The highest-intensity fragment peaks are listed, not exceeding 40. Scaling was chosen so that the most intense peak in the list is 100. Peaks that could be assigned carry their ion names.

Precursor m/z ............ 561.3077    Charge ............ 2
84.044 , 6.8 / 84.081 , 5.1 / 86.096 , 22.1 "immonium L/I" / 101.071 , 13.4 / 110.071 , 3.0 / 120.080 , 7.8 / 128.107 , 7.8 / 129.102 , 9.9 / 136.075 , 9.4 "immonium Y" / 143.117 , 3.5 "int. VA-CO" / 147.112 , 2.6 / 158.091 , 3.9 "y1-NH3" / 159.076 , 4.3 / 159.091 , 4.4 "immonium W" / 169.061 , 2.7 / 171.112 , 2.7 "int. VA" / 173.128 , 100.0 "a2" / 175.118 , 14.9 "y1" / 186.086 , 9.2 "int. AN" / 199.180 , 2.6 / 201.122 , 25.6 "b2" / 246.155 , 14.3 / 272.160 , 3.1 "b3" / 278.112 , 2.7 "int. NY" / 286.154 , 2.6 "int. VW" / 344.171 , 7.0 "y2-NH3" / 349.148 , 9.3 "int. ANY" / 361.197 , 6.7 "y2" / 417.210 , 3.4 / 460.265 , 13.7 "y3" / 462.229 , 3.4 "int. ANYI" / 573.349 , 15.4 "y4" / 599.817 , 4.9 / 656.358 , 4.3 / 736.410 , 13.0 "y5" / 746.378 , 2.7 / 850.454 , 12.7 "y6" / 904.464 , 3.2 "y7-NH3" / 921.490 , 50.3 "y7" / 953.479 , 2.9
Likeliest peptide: TVANYIVWR
How sure: 99%
Precursor mass error: -1.9 ppm
Explained intensity: 77%
Bond coverage: 7 of 8
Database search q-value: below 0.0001
Source protein: MMEL1 (MEDL_17309, A0A8S3R7I6)
Protein positions: 390-398
Precursor neutral mass: 1120.601 Da
Order not shown by the fragments: T1-V2

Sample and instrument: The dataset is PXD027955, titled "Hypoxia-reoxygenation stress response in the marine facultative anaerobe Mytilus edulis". The sample was sourced from Mytilus edulis. Experimental condition: material: digestive gland mitochondria; extract: phosphoprotein enrichment; treatment: hypoxia-reoxygenation (10 min anoxia, 15 min reoxygenation). The sample was digested using trypsin. MS/MS acquired on Q Exactive.